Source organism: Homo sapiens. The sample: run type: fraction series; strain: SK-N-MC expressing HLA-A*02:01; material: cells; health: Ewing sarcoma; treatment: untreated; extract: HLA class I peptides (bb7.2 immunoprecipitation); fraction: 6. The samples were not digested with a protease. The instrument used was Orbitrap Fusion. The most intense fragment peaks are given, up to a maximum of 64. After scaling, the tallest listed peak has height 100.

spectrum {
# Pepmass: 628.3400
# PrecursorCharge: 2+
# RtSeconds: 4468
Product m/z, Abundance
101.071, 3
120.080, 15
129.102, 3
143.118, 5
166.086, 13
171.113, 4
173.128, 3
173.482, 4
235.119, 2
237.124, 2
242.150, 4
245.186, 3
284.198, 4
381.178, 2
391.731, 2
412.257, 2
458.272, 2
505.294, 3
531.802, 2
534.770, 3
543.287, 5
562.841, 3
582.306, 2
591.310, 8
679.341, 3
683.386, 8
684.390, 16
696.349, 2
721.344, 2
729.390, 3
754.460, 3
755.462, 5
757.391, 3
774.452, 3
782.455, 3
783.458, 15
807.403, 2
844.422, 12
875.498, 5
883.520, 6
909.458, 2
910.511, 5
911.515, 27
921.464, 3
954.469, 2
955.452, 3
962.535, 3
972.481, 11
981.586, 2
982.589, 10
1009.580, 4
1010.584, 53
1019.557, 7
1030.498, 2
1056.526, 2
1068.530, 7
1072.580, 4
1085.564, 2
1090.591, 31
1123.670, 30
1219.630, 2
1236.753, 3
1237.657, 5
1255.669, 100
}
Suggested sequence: GLLQSKFTSGAF - 0.99
Modifications: none
Mass error: +3.7 ppm
Explained intensity: 51%
Backbone bonds with an ion: 9 of 11
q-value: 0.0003
Organism: Homo sapiens
Observed mass: 1254.665 Da
Annotated peaks:
- 101.071: Imm-Q
- 120.080: Imm-F
- 143.118: a2
- 166.086: y1
- 171.113: b2
- 237.124: y2
- 284.198: b3
- 381.178: y4
- 412.257: b4
- 534.770: y10-NH3^2
- 543.287: y10^2
- 591.310: y11-NH3^2
- 757.391: y7
- 774.452: b7
- 844.422: y8
- 875.498: b8
- 954.469: y9-H2O
- 955.452: y9-NH3
- 962.535: b9
- 972.481: y9
- 1019.557: b10
- 1068.530: y10-NH3
- 1072.580: b11-H2O
- 1085.564: y10
- 1090.591: b11
- 1255.669: precursor
Probably mixed in: RLSTPAGVQVIL, charge 2, m/z 627.38; its peaks: y2 245.186, b4 458.272, b7 683.386, b8 782.455, b9 910.511, b10 1009.580